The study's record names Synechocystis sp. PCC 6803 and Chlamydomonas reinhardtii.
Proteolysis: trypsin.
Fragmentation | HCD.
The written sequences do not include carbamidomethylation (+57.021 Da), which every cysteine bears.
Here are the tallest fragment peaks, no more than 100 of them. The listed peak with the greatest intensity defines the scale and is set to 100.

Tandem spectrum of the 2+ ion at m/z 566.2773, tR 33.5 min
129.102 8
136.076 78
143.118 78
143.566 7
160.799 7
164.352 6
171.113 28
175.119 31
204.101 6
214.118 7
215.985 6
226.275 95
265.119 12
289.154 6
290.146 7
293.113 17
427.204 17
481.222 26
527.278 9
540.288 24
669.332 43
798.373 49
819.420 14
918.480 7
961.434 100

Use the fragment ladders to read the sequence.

With a charge of 2+, the precursor at m/z 566.2773 amounts to 1130.540 Da as a neutral molecule.

Take water plus a proton (19.018) as the start and read the y series from the C-terminus:
y1 175.119: +156.101 = R
y2 290.146: +115.027 = D
y3 427.204: +137.058 = H
y4 540.288: +113.084 = L/I
y5 669.332: +129.044 = E
y6 798.373: +129.041 = E
y7 961.434: +163.061 = Y
Subtract the last y ion from the whole peptide (MH+): 170.11 = a gap consistent with A + V, or G + L/I

These steps get as far as (170.11 Da)YEELHDR, leaving the gaps open. L stands for leucine or isoleucine, which have the same mass.

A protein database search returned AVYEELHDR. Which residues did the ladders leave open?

AV weighs 170.106, for the gap of 170.11.
Calculated mass 1130.536 Da; observed 1130.540 Da.

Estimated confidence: 0.99
Labelled peaks: {"y1": 175.119, "y2": 290.146, "y3": 427.204, "y4": 540.288, "y5": 669.332, "y6": 798.373, "y7": 961.434, "y7²⁺": 481.222, "b2": 171.113, "a2": 143.118, "internal YE-CO": 265.119, "internal YE": 293.113, "imm. Y": 136.076}